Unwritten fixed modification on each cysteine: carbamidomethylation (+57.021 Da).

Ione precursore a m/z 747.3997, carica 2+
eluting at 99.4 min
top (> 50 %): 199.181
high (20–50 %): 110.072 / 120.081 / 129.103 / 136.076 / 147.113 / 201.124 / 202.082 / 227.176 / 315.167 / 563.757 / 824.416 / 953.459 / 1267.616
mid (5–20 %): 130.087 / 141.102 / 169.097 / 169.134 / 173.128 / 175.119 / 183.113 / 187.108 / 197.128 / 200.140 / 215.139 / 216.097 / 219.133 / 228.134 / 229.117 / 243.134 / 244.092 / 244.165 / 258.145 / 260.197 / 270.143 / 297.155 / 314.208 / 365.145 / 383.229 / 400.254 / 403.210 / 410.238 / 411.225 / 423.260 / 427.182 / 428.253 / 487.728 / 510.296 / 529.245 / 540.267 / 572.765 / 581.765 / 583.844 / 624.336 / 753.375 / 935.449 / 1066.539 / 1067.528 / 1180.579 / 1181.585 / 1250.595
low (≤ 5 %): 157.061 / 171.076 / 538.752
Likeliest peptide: ILSNLEAENSYIK 99%
PTMs: none
Molecular formula: C66H108N16O23
Precursor mass error: +5.0 ppm
Bond coverage: 11 of 12
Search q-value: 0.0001
Protein: Intermediate filament protein ifd-2 (ifd-2, Q19782)
Protein's organism: Caenorhabditis elegans
Measured neutral mass: 1492.785 Da
Residues the ladder does not order: none
Matched peaks: y1-H2O at 129.103, y1-NH3 at 130.087, imm Y at 136.076, y1 at 147.113, int. LS-CO at 173.128, int. LS-H2O at 183.113, a2 at 199.181, int. NL-CO at 200.140, int. LS at 201.124, int. SN at 202.082, int. LE-CO at 215.139, int. EN-CO at 216.097, b2 at 227.176, int. NL at 228.134, int. LE at 243.134, int. EN at 244.092, y2 at 260.197, int. LSN-H2O at 297.155, b3 at 314.208, int. LSN at 315.167, int. NSY at 365.145, a4 at 400.254, b4-H2O at 410.238, b4-NH3 at 411.225, y3 at 423.260, b4 at 428.253, y4 at 510.296, y5 at 624.336, y6 at 753.375, y7 at 824.416, y8-H2O at 935.449, y8 at 953.459, y9 at 1066.539, y10 at 1180.579, y10 iso1 at 1181.585, y11-NH3 at 1250.595, y11 at 1267.616

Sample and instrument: The study's record names Caenorhabditis elegans and Homo sapiens. Proteolysis: trypsin. MS instrument: Q Exactive HF | fragmentation: HCD.